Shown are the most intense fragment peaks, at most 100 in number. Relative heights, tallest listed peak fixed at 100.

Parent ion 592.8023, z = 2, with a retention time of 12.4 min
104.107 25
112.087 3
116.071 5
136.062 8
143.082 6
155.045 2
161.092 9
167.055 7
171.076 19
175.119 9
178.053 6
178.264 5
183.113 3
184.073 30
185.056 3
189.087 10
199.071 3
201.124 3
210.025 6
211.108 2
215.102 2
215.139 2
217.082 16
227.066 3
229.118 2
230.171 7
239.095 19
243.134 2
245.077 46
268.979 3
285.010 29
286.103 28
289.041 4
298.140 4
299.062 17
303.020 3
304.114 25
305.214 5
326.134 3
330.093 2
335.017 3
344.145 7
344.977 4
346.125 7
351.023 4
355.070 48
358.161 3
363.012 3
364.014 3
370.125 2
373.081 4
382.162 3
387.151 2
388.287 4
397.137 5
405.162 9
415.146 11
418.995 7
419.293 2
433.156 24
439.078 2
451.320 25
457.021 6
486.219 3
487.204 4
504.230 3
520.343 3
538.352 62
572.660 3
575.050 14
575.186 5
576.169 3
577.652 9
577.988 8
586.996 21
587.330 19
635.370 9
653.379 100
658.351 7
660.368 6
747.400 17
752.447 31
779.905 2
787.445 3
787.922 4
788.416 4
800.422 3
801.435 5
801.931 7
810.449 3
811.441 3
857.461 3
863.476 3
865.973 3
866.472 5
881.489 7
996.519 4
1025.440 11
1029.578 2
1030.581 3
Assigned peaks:
y1 +K(tmtpro)	451.320
y2 +S	538.352
y3 +D	653.379
y4 +V	752.447
y5 +E	881.489
y6 +D	996.519
b2 +ST	189.087
b3 +D	304.114
b4 +E	433.156
y2-H2O	520.343
y3-H2O	635.370
y5-H2O	863.476
b2-H2O	171.076
b3-H2O	286.103
b4-H2O	415.146
a2	161.092
a4	405.162
internal DEV-H2O	326.134
internal DEV	344.145
internal TDE	346.125
whole tag	305.214
Proposed peptide: STDEVDSK(tmtpro)
Reliability: confident, 99%
Calculated mass: 1183.5893 Da
Precursor mass error: +0.6 ppm
Share of listed intensity explained: 41%
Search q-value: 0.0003
Protein's organism: Mus musculus
Neutral mass: 1183.590 Da
Residues the ladder does not order: S1-T2

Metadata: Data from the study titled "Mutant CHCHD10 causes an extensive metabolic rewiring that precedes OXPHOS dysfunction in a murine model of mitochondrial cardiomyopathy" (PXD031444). The sample was sourced from Mus musculus. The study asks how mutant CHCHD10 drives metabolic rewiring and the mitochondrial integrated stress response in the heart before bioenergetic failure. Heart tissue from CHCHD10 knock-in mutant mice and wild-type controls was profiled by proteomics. Sample details: material: heart. Enzymatic digestion was performed using trypsin. Spectra were acquired by HCD fragmentation; the instrument was Orbitrap Fusion Lumos.